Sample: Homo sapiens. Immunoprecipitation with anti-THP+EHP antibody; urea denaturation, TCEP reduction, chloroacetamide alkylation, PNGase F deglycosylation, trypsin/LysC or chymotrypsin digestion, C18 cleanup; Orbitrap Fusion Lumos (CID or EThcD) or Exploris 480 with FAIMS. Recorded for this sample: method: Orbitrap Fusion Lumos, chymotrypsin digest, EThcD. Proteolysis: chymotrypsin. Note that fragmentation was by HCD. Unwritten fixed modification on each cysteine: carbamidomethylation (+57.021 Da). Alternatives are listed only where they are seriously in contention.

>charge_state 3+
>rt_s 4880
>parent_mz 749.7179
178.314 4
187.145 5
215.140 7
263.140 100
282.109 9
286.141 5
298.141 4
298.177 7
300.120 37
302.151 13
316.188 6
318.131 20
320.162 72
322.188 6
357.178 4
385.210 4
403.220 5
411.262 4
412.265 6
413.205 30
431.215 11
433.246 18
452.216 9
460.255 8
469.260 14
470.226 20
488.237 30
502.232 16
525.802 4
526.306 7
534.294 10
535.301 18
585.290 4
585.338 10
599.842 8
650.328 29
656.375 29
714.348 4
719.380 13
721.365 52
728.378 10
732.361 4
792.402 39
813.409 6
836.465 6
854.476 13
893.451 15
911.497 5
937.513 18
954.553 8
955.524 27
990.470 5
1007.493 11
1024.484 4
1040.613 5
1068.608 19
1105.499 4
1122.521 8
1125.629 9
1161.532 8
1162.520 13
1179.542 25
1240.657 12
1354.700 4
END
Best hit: SLRVEAPTTLGDNTAAN[+0.9840]NVRF, confident, 98%
Modifications: deamidation on N17; Formula: C95H155N29O34; Calculated mass: 2246.1291 Da; Intensity explained: 50%; Source protein: Vitelline membrane outer layer protein 1 homolog (VMO1, Q7Z5L0); Protein's organism: Homo sapiens
Peak identities: y6 721.365 | y7 792.402 | y5 650.328 | b6 656.375 | b9 955.524 | y11 1179.542 | b10 1068.608 | y4 535.301 | b9-H2O 937.513 | y8 893.451 | b9-H2O++ 469.260 | y11-NH3 1162.520 | b14-H2O++ 719.380 | b8 854.476 | b12 1240.657 | y9 1007.493 | b5 585.338 | b14++ 728.378 | b11 1125.629 | y10 1122.521 | y11-H2O 1161.532 | internal TTL-H2O 298.177 | internal TL 215.140 | y2 322.188 | b8-H2O 836.465 | internal TTL 316.188 | internal LGD 286.141 | a10 1040.613 | y9-NH3 990.470 | internal TL-CO 187.145 | b10-H2O++ 525.802 | b13 1354.700 | y10-NH3 1105.499 | internal PTTLGD 585.290 | internal EAP 298.141